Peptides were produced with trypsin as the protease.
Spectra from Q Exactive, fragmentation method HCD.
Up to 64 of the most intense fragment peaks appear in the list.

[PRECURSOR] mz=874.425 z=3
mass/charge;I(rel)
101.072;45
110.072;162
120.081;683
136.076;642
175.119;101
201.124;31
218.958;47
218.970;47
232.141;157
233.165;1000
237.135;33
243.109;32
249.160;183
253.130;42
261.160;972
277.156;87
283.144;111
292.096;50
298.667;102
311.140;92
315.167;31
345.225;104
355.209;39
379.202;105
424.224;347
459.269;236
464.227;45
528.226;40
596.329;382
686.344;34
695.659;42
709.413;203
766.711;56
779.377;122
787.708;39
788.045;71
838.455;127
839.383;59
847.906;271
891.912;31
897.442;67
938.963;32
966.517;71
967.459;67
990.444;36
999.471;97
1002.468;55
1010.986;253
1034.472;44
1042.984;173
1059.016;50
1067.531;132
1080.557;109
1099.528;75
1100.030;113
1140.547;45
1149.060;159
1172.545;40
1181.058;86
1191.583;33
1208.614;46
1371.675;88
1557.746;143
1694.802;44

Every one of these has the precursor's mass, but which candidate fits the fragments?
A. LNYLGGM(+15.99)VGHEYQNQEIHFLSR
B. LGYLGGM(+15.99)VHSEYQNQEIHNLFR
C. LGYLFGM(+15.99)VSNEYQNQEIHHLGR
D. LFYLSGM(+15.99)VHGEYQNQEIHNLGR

D = LFYLSGM(+15.99)VHGEYQNQEIHNLGR.

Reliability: 99%
Identified fragments: 101.072 Q immonium | 110.072 H immonium | 120.081 F immonium | 136.076 Y immonium | 175.119 y_1 | 201.124 LS internal | 232.141 y_2 | 233.165 a_2 | 237.135 VH internal | 243.109 QN internal | 249.160 YL-CO internal | 261.160 b_2 | 277.156 YL internal | 283.144 FY-CO internal | 292.096 SGM(+15.99) internal | 298.667 y_5++ | 311.140 FY internal | 345.225 y_3 | 355.209 y_6++ | 424.224 b_3 | 459.269 y_4 | 596.329 y_5 | 686.344 y_11++ | 709.413 y_6 | 779.377 y_13++ | 787.708 y_20+++ | 788.045 y_20+++ 13C | 838.455 y_7 | 847.906 y_14++ | 897.442 y_15++ | 966.517 y_8 | 999.471 y_17++ | 1010.986 y_18-CH4SO++ | 1034.472 y_18-NH3++ | 1042.984 y_18++ | 1067.531 y_19-CH4SO++ | 1080.557 y_9 | 1099.528 y_19++ | 1100.030 y_19++ 13C | 1149.060 y_20-CH4SO++ | 1172.545 y_20-NH3++ | 1181.058 y_20++ | 1191.583 y_10-NH3 | 1208.614 y_10 | 1371.675 y_11 | 1557.746 y_13 | 1694.802 y_14